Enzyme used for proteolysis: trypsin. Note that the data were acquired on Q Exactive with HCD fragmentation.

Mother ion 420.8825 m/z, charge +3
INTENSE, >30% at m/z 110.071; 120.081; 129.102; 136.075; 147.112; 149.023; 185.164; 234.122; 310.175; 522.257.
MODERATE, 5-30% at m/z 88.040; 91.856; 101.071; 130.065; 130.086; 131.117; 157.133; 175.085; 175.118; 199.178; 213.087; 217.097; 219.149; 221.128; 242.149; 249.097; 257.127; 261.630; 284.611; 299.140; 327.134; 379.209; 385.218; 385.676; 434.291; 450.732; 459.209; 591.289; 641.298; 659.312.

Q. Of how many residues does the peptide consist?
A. It has 10 residues.

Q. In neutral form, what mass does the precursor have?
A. M = (m/z − 1.00728) × 3 = 1259.626 Da.

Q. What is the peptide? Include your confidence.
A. NFVLQHPDYK - 0.99

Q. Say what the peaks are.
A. 147.112 y1 | 310.175 y2 | 522.257 y4 | 261.630 y4++ | 659.312 y5 | 450.732 y7++ | 129.102 y1-H2O | 130.086 y1-NH3 | 641.298 y5-H2O | 385.676 y6-NH3++ | 234.122 a2 | 213.087 int(PD) | 242.149 int(LQ) | 379.209 int(LQH) | 88.040 D immonium | 101.071 Q immonium | 110.071 H immonium | 120.081 F immonium | 136.075 Y immonium

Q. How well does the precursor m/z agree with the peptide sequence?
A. The expected m/z is 420.8839, making the error -3.3 ppm.

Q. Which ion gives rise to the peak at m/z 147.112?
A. m/z 147.112, ion y1, the last residue (K), charge 1+.